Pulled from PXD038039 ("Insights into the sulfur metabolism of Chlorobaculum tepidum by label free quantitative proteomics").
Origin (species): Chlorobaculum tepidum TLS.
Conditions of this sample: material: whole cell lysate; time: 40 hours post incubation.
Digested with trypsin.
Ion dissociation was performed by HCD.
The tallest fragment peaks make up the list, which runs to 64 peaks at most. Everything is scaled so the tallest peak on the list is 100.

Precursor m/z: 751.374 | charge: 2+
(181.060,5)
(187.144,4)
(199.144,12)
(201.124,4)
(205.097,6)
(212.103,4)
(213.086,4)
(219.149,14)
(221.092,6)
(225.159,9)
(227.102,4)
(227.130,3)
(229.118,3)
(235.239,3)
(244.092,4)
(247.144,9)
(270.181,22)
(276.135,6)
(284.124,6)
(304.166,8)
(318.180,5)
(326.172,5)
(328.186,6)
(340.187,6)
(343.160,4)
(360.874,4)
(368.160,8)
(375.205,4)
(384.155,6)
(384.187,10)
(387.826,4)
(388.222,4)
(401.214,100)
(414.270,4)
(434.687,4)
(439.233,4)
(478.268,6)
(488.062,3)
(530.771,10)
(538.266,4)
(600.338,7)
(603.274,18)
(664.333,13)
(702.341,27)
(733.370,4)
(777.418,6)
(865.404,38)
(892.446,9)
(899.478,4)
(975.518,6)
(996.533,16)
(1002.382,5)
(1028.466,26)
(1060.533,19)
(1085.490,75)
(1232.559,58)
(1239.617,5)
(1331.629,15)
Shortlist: {"AVVFGYYVSDPER": "fairly confident"}
Modifications: none
Matched intensity: 68%
Cleavages seen: 8 of 12
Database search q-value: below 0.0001
Protein: Glucose-1-phosphate thymidylyltransferase (rfbA, Q8KFM1)
Measured neutral mass: 1500.733 Da
Identified fragments: 401.214 = y3, 1085.490 = y9, 1232.559 = y10, 865.404 = y7, 702.341 = y6, 1028.466 = y8, 270.181 = b3, 603.274 = y5, 1331.629 = y11, 219.149 = internal VF-CO, 199.144 = internal VV, 384.187 = y3-NH3, 247.144 = internal VF, 304.166 = internal VFG, 368.160 = internal FGY, 384.155 = internal GYY, 205.097 = internal FG, 221.092 = internal GY, 227.102 = internal PE, 213.086 = internal DP, 343.160 = y6-NH3(2+)